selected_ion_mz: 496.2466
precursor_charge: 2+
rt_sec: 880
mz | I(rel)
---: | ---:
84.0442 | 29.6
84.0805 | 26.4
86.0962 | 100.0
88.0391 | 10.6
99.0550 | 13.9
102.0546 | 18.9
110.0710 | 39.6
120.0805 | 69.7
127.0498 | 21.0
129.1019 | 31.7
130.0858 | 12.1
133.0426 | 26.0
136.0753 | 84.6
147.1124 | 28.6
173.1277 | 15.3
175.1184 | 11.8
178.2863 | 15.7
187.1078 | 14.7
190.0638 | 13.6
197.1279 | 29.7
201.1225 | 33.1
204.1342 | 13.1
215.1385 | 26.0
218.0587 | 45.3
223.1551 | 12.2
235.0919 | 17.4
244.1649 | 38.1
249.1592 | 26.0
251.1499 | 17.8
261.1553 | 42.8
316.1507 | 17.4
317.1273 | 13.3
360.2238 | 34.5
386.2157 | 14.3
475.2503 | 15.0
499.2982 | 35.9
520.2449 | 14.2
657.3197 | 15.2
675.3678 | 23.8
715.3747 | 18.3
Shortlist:
1. C(cam)GVSLDVGGK (99%)
Modifications: carbamidomethylation on C1; Precursor mass error: -1.8 ppm; Share of listed intensity explained: 43%; Bond coverage: 7 of 9; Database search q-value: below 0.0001; Source protein: Metalloproteinase inhibitor 2 (TIMP2, P16035); Location: 98-107; Precursor neutral mass: 990.479 Da; Specificity: one end was not made by the enzyme; Residues the ladder does not order: C1-G2, S4-L5
Interpreted peaks:
ion	m/z
immonium K-NH3	84.0805
immonium L/I	86.0962
immonium D	88.0391
y1-H2O+	129.1019
y1-NH3+	130.0858
a1+	133.0426
y1+	147.1124
y2-NH3+	187.1078
a2+	190.0638
y2+	204.1342
b2+	218.0587
y3+	261.1553
internal-SLD	316.1507
b3+	317.1273
y4+	360.2238
y5+	475.2503
y7+	675.3678

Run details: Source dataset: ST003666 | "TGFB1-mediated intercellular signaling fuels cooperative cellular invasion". The biological source of the sample is Homo sapiens. The sample: material: conditioned medium; strain: leader subpopulation. Enzyme: trypsin. Mass spectrometer Thermo Orbitrap Fusion Lumos Tribrid, fragmentation HCD.